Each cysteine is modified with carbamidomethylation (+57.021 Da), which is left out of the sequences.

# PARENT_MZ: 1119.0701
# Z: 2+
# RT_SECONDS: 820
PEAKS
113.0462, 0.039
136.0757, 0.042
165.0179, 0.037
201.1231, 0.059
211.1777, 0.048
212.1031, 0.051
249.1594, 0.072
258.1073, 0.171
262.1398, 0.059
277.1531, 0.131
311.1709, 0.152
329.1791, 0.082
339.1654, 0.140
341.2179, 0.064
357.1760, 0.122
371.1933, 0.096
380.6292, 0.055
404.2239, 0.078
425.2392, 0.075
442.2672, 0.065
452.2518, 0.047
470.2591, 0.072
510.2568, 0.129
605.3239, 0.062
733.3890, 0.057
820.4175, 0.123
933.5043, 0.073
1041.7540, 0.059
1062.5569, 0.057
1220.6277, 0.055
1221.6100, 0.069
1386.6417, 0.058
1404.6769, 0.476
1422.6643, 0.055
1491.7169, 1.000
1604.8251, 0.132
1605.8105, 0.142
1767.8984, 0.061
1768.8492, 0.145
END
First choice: EGAVLYISPSGTELSSLEQTR
Confidence: 0.99
Mods: none; Formula: C96H157N25O36; Theoretical neutral mass: 2236.1223 Da; Share of listed intensity explained: 71%; Backbone bonds with an ion: 12 of 20; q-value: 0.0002; Precursor neutral mass: 2236.126 Da; Residues whose order the peaks leave open: E1-A3, P9-S10, G11-T12, S16-E18, Q19-R21
Marked peaks:
136.0757,imm(Y)
201.1231,int IS
249.1594,int LY-CO
258.1073,b3
277.1531,int LY
339.1654,b4-H2O
341.2179,int GAVL
357.1760,b4
371.1933,int LEQ
404.2239,y3
442.2672,a5
452.2518,b5-H2O
470.2591,b5
733.3890,y6
820.4175,y7
933.5043,y8
1062.5569,y9
1220.6277,y11
1404.6769,y13
1491.7169,y14
1604.8251,y15
1767.8984,y16

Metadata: The proteins were cleaved with trypsin. Recorded on Orbitrap Fusion Lumos.